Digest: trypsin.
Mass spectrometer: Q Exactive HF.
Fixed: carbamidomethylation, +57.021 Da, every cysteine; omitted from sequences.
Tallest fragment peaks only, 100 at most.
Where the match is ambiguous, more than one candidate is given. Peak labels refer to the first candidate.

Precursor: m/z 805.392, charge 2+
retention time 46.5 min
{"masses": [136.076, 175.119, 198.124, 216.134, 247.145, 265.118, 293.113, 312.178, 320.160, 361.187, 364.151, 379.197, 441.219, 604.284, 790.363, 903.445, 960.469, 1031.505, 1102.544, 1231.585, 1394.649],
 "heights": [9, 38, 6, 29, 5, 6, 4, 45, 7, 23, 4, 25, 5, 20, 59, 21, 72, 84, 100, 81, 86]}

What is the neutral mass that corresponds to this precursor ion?
The neutral mass is 1608.769 Da, from (m/z − 1.00728) × 2.

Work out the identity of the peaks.
1102.544 y9 | 1394.649 y11 | 1031.505 y8 | 1231.585 y10 | 960.469 y7 | 790.363 y5 | 312.178 y2 | 175.119 y1 | 216.134 b2 | 379.197 b3 | 361.187 b3-H2O | 903.445 y6 | 604.284 y4 | 136.076 imm(Y) | 198.124 b2-H2O | 265.118 internal YE-CO | 441.219 y3 | 293.113 internal YE | 364.151 internal YEA

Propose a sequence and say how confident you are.
SKYEAAGIWYEHR
Conf.: 0.99

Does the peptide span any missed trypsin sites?
Cleavage did not occur after K2; the total is 1.